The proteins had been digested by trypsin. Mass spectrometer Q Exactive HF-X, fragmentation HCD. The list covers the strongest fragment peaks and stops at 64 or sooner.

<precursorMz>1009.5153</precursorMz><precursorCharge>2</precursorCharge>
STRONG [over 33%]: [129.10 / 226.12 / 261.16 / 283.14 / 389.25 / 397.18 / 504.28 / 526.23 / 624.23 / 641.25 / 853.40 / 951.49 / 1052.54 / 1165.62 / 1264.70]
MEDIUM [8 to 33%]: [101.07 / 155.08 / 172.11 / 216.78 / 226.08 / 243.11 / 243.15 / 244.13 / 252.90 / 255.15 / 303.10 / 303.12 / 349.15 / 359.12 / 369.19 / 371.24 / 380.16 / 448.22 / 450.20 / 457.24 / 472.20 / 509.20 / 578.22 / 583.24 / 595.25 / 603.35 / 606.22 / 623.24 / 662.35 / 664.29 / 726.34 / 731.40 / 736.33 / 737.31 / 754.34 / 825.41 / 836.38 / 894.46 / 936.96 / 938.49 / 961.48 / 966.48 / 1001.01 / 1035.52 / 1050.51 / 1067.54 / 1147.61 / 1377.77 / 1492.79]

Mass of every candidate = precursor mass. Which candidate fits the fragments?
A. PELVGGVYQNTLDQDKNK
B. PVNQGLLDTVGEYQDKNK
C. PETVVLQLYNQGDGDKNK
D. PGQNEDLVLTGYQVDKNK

D = PGQNEDLVLTGYQVDKNK. Matching b and y ions: 4 for A, 4 for B, 3 for C and 21 for D.

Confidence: 95%
Marked peaks: 101.07 is Q immonium | 129.10 is y1-H2O | 155.08 is b2 | 243.11 is internal QN | 243.15 is y2-H2O | 244.13 is y2-NH3 | 255.15 is a3 | 261.16 is y2 | 283.14 is b3 | 349.15 is internal GYQ | 359.12 is internal NED | 369.19 is a4 | 371.24 is y3-H2O | 380.16 is b4-NH3 | 389.25 is y3 | 397.18 is b4 | 448.22 is internal GYQV | 450.20 is internal TGYQ | 457.24 is internal VDKN | 472.20 is internal NEDL | 504.28 is y4 | 509.20 is b5-NH3 | 526.23 is b5 | 603.35 is y5 | 623.24 is b6-H2O | 624.23 is b6-NH3 | 641.25 is b6 | 726.34 is a7 | 731.40 is y6 | 736.33 is b7-H2O | 737.31 is b7-NH3 | 754.34 is b7 | 825.41 is a8 | 836.38 is b8-NH3 | 853.40 is b8 | 894.46 is y7 | 938.49 is a9 | 951.49 is y8 | 966.48 is b9 | 1001.01 is prec-NH3++ | 1035.52 is y9-NH3 | 1050.51 is b10-NH3 | 1052.54 is y9 | 1067.54 is b10 | 1147.61 is y10-H2O | 1165.62 is y10 | 1264.70 is y11 | 1377.77 is y12 | 1492.79 is y13